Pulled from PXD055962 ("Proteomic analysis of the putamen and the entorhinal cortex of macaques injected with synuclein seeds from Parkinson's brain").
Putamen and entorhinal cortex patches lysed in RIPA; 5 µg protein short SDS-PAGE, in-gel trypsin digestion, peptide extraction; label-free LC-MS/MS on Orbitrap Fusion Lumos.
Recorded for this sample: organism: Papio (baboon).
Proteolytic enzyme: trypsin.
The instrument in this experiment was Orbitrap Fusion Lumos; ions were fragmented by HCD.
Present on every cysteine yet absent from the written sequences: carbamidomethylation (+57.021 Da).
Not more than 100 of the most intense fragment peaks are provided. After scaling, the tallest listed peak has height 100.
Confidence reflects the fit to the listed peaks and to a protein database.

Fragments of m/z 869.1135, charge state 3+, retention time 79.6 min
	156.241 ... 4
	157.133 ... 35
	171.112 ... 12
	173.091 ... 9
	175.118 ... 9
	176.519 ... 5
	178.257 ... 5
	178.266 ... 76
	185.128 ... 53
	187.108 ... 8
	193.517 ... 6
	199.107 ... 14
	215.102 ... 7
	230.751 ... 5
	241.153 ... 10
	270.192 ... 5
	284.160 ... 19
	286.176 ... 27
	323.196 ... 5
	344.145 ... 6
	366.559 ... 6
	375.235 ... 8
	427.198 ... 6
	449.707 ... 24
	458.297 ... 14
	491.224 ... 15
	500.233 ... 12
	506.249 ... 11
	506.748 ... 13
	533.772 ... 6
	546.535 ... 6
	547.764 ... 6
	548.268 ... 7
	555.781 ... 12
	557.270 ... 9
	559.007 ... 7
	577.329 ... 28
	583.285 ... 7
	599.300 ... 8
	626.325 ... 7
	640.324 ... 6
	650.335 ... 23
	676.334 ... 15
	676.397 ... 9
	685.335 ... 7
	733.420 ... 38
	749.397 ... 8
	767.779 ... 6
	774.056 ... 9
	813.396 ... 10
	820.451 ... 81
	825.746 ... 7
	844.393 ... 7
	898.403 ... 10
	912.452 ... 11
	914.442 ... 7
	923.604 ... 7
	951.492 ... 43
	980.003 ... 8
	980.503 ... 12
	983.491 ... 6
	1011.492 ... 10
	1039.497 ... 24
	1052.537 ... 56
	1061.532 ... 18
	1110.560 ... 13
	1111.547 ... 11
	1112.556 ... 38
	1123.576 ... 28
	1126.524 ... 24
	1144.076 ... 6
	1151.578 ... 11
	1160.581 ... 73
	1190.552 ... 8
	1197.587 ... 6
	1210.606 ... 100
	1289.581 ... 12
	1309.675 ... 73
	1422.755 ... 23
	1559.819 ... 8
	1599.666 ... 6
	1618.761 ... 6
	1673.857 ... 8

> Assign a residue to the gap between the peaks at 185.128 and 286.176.
Spacing 101.048 -> threonine (T), residue mass 101.048.

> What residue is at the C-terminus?
R, arginine.

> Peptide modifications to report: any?
Negative.

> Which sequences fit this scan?
LATPTYGDLNHLVSATMSGVTTSLR
Reliability: very high
Could also be: none found

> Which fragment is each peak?
175.118 = y(1); 375.235 = y(3); 577.329 = y(5); 676.397 = y(6); 733.420 = y(7); 820.451 = y(8); 951.492 = y(9); 1052.537 = y(10); 1123.576 = y(11); 1210.606 = y(12); 1309.675 = y(13); 1422.755 = y(14); 1559.819 = y(15); 1673.857 = y(16); 980.003 = y(19) 2+; 1061.532 = y(20) 2+; 1160.581 = y(22) 2+; 774.056 = y(22) 3+; 185.128 = b(2); 286.176 = b(3); 270.192 = y(2)-H2O; 1151.578 = y(22)-H2O 2+; 583.285 = b(11)-H2O 2+; 640.324 = b(12)-NH3 2+; 157.133 = a(2); 171.112 = TP-CO internal; 173.091 = AT internal; 187.108 = VS internal; 199.107 = TP internal; 980.503 = y(19) 2+ iso1
Probable second peptide in the scan: STLINSLFLTDLYSPEYPGPSHR, charge 3, m/z 869.77; its peaks: 650.335 = y(6); 813.396 = y(7); 1039.497 = y(9); 1126.524 = y(10); 1289.581 = y(11)